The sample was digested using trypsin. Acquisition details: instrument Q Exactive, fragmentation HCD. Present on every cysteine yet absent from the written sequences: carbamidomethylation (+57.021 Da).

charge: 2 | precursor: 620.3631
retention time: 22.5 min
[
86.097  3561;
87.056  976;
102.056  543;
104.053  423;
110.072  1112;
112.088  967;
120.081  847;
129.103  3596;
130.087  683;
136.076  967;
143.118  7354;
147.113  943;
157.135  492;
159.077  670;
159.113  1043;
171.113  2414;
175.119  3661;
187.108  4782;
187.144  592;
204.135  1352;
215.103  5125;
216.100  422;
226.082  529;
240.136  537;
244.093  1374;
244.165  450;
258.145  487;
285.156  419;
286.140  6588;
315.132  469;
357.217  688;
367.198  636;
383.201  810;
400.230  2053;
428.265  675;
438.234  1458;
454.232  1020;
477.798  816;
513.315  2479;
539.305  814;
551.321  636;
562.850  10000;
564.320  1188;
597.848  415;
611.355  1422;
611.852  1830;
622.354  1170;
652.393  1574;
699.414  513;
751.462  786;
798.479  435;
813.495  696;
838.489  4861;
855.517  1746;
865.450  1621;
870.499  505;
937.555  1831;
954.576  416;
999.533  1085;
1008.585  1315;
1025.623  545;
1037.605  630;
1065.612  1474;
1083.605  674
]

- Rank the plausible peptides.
  DVAVSVIRPQR
Estimated confidence: 0.99

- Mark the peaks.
  L/I immonium 86.097, R-NH3 immonium 112.088, int. VA-CO 143.118, int. VA 171.113, y1 175.119, a2 187.108, b2 215.103, a3 258.145, b3 286.140, int. VAVS 357.217, b4-H2O 367.198, y3-NH3 383.201, y3 400.230, y7^2 428.265, b5-H2O 454.232, y8^2 477.798, y9^2 513.315, y4-NH3 539.305, y10^2 562.850, prec-H2O^2 611.355, prec-NH3^2 611.852, y5-NH3 652.393, y6-NH3 751.462, y7-NH3 838.489, y7 855.517, b9 937.555, y8 954.576, y9 1025.623, a10 1037.605, b10 1065.612

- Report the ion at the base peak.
  The identity of the m/z 562.850 peak is y10^2: the last 10 residues (VAVSVIRPQR), charge 2+.

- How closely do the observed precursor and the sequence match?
  +1.7 ppm, based on a calculated m/z of 620.3620.

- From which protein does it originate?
  Flavin reductase like domain-containing protein (ANACAC_01354, B0MCR2, Anaerostipes caccae), residues 79 to 89.

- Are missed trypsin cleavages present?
  Count: 0.